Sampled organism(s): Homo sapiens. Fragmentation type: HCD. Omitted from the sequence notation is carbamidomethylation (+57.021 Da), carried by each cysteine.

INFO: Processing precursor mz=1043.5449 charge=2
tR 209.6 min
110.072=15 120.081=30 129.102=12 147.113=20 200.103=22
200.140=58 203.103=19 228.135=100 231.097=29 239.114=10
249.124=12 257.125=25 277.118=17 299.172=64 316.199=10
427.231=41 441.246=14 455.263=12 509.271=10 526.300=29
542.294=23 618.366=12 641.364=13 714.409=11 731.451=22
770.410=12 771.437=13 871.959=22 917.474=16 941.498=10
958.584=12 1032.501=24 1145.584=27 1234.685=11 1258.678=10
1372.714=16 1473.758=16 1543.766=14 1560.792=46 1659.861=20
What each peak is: y2 = 257.13, y4 = 441.25, y5 = 542.29, y6 = 641.36, y7 = 770.41, y8 = 917.47, y9 = 1032.50, y10 = 1145.58, y11 = 1258.68, y12 = 1372.71, y13 = 1473.76, y14 = 1560.79, y15 = 1659.86, b2 = 228.14, b3 = 299.17, b4 = 427.23, b5 = 526.30, b9 = 941.50, y2-H2O = 239.11, y14-NH3 = 1543.77, b5-NH3 = 509.27, a2 = 200.14, int. AQ = 200.10, int. FE-CO = 249.12, int. FE = 277.12, imm H = 110.07, imm F = 120.08
Candidate: NLAQVSTNLLDFEVTALHT, 99%
PTMs: none; Matched intensity: 77%; From protein: Formimidoyltransferase-cyclodeaminase (FTCD, O95954); Residues: 230-248; Protein's organism: Homo sapiens; Neutral mass: 2085.075 Da